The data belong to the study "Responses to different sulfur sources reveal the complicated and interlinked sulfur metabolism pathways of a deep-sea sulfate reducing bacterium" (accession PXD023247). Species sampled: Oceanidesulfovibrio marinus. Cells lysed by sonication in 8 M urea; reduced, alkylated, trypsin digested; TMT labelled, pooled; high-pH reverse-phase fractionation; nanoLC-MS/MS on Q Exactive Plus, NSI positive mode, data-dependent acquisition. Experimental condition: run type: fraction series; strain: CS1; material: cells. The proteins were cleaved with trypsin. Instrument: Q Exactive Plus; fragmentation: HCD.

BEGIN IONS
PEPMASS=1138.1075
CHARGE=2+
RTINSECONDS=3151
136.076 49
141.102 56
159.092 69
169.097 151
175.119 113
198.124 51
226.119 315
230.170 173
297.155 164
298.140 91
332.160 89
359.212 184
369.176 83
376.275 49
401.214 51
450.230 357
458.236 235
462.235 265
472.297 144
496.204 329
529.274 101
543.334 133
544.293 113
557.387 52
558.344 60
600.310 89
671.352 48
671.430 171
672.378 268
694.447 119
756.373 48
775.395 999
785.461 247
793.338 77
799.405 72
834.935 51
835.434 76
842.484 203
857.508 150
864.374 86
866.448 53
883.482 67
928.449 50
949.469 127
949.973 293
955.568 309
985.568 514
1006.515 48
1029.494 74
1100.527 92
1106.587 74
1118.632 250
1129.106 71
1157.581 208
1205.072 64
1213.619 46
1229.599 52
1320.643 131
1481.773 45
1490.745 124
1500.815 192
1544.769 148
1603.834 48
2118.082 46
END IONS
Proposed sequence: (tmt)-Q(deam)IAELGIYPAVDPLDSTSR
Estimated confidence: high
Molecular formula: C98[13C]4H164N23[15N]O34 | Mass error: +2.6 ppm | Matched intensity: 48% | Protein's organism: Oceanidesulfovibrio marinus | Order taken from the database: P9-D12, P13-D15, S16-S18
Labelled peaks: 175.119: y1, 450.230: y4, 775.395: y7, 1157.581: y11, 1320.643: y12, 1490.745: y14, 1603.834: y15, 359.212: b1, 472.297: b2, 543.334: b3, 672.378: b4, 785.461: b5, 842.484: b6, 955.568: b7, 1118.632: b8, 1500.815: b12, 1129.106: parent-H2O++, 141.102: int PA-CO, 169.097: int PA, 332.160: int YPA, 136.076: Imm-Y, 230.170: whole tag